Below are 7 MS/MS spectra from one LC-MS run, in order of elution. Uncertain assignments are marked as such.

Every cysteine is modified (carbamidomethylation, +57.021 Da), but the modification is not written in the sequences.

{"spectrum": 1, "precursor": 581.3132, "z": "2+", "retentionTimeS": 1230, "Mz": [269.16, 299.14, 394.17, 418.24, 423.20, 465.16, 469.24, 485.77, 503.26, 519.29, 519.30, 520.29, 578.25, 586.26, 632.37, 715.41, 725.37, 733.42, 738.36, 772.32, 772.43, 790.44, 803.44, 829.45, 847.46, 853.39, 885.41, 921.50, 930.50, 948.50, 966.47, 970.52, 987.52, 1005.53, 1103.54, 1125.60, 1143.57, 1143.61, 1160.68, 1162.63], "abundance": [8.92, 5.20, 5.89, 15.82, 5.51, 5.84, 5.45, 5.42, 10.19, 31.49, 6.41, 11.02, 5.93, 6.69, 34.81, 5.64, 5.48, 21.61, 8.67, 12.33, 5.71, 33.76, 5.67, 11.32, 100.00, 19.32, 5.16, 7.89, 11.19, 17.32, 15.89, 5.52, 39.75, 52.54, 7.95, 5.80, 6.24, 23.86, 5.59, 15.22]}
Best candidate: GVGTGGTLTGVSR
ID confidence: 99%
Modified residues: none | Monoisotopic mass: 1160.6149 Da | Bonds covered: 9 of 12 | Measured neutral mass: 1160.612 Da
What each peak is:
847.46,y9
1005.53,y11
987.52,b12
632.37,y6
790.44,y8
519.29,y5
733.42,y7
948.50,y10
418.24,y4
829.45,y9-H2O
930.50,y10-H2O
503.26,y11^2+
772.43,y8-H2O
715.41,y7-H2O

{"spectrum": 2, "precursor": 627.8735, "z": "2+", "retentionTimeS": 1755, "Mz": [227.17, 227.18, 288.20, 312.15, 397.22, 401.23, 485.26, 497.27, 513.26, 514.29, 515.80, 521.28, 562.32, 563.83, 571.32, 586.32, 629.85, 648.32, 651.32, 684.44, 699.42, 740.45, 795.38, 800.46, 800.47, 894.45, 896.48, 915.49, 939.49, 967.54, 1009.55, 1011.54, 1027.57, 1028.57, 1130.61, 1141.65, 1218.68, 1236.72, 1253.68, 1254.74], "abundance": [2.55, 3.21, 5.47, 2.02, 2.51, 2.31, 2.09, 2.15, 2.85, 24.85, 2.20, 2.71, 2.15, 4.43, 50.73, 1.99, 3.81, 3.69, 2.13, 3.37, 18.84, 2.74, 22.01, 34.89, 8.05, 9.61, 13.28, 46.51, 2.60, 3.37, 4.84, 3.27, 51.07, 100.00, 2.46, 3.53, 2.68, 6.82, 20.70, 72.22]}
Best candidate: ILLDTKGPEIR
ID confidence: 99%
Modified residues: none | Monoisotopic mass: 1253.7343 Da | Bonds covered: 8 of 10 | Measured neutral mass: 1253.732 Da
What each peak is:
1028.57,y9
1254.74,prec
571.32,y5
915.49,y8
800.46,y7
514.29,y4
699.42,y6
288.20,y2
1141.65,y10
684.44,b6
967.54,b9
1011.54,y9-NH3
227.17,b2
497.27,y4-NH3
562.32,y10-H2O^2+

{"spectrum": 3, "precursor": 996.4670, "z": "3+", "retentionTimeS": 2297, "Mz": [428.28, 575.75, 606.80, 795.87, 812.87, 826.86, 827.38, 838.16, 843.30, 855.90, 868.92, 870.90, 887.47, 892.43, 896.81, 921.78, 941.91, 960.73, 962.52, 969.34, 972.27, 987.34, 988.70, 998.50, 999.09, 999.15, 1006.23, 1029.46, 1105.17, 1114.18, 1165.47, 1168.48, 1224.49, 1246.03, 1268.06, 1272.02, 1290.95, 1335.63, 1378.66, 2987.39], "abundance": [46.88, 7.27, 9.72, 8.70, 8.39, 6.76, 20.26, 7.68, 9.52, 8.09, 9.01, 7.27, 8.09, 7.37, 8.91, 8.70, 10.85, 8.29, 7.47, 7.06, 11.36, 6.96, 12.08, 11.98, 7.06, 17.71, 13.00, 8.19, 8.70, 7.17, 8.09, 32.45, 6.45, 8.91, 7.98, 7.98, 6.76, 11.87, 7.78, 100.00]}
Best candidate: GAN[Deamidated]FDKYAGQDIVSNASCTTNCLAPLAK
ID confidence: 40%
Next best: GANFDKYAGQ[Deamidated]DIVSNASCTTNCLAPLAK 10%
These differ only in where the modification sits.
Measured neutral mass: 2986.379 Da
What each peak is (top candidate):
2987.39,prec
428.28,y4
1168.48,b11
1335.63,y12
941.91,b18-NH3^2+
795.87,y15-NH3^2+
1272.02,b24-NH3^2+
575.75,b11-H2O^2+

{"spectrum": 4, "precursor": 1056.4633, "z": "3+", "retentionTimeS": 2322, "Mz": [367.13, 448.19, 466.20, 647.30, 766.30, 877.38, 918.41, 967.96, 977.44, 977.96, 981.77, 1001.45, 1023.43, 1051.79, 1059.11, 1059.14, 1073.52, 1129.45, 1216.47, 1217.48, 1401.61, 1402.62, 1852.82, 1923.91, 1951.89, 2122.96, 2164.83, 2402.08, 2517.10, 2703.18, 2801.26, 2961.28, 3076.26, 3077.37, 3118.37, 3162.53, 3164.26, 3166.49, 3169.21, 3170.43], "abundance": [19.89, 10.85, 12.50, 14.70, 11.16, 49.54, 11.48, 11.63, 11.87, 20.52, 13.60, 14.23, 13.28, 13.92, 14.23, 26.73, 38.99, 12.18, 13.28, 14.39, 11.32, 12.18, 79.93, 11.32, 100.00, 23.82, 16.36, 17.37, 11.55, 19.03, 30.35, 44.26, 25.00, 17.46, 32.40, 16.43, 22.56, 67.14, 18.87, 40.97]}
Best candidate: AAAEGEM[Oxidation]KGVLGYTEDDVVSTDFNGEVCTS
ID confidence: 90%
Modified residues: oxidation on M7 | Monoisotopic mass: 3166.3595 Da | Bonds covered: 10 of 29 | Measured neutral mass: 3166.368 Da
What each peak is:
1951.89,b19
1852.82,b18
877.38,b17^2+
2961.28,b28
1073.52,b11
2801.26,b27
2122.96,b21-NH3
367.13,y3
2402.08,b23
647.30,b13^2+
1217.48,y11 isotope
1216.47,y11
466.20,y4
1129.45,y10
918.41,b18-NH3^2+
1923.91,a19
766.30,y7
448.19,y4-H2O

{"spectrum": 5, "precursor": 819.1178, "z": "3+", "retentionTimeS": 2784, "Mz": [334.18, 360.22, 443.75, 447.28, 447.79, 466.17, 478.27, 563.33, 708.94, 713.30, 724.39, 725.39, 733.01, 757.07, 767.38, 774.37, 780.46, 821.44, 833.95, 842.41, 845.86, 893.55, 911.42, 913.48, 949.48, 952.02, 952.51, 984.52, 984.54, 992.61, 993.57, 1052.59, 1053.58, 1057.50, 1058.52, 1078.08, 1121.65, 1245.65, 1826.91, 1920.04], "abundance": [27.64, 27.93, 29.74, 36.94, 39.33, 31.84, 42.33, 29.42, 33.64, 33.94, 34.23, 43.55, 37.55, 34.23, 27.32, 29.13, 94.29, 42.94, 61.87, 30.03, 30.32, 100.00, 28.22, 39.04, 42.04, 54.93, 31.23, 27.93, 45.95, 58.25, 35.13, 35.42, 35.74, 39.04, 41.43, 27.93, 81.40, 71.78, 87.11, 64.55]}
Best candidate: GVLKPGVELVEPTSGNTGIALAYVA
ID confidence: 90%
Modified residues: none | Monoisotopic mass: 2454.3370 Da | Bonds covered: 6 of 24 | Measured neutral mass: 2454.332 Da
What each peak is:
893.55,b9
780.46,b8
1121.65,b11
1920.04,b20
992.61,b10
952.02,b20-NH3^2+
447.28,b9^2+
1052.59,b22^2+

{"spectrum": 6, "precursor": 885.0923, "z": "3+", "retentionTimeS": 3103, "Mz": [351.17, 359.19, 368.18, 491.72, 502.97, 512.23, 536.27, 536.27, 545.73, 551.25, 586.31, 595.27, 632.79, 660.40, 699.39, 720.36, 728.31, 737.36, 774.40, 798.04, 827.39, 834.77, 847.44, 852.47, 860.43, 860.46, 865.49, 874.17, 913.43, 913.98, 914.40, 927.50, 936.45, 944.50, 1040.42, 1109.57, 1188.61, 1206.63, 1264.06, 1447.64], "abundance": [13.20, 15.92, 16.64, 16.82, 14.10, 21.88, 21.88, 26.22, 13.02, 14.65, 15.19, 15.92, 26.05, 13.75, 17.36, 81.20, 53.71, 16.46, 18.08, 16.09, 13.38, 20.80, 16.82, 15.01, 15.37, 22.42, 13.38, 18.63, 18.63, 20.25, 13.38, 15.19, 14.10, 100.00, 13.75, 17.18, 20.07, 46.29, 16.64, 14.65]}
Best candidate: TGSITSVQAVYVPADDLTDPSPATTF
ID confidence: 90%
Modified residues: none | Monoisotopic mass: 2652.2807 Da | Bonds covered: 8 of 25 | Measured neutral mass: 2652.255 Da
What each peak is:
944.50,b10
720.36,y7
1206.63,b12
536.27,y5
512.23,int(PADDL)
1188.61,b12-H2O
774.40,b8
368.18,y3
359.19,b4
1447.64,y14
936.45,y9

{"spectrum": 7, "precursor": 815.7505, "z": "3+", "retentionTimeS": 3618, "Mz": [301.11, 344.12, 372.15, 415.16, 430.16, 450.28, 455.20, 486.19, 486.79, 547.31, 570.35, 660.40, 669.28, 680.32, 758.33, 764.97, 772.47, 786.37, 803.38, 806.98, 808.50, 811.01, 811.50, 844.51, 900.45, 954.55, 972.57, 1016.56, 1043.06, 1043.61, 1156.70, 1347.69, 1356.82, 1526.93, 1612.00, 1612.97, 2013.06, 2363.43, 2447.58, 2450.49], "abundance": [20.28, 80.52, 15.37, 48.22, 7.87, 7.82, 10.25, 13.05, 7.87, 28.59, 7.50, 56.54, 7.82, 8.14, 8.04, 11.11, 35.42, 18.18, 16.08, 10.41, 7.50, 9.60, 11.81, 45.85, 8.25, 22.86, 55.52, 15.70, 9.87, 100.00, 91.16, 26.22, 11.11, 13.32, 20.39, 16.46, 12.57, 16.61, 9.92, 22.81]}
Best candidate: [Carbamyl]-ANDAAGDGTTTATVLAQAIITEGLK
ID confidence: 40%
Measured neutral mass: 2444.230 Da
What each peak is:
1043.61,y10
1156.70,y11
344.12,b3
660.40,y6
972.57,y9
415.16,b4
844.51,y8
547.31,y5
954.55,y9-H2O
372.15,int(NDAA)
486.19,b5
2013.06,y21-H2O
1356.82,y13
1043.06,y22-NH3^2+
486.79,y9^2+
570.35,y11-NH3^2+

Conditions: Organisms in this study: Saccharomyces cerevisiae and Escherichia coli str. K-12 substr. W3110. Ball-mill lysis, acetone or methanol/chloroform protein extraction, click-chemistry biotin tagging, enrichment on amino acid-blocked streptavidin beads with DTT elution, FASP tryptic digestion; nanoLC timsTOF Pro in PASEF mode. Protein digestion was performed with trypsin. Which instrument? Bruker Daltonics timsTOF series.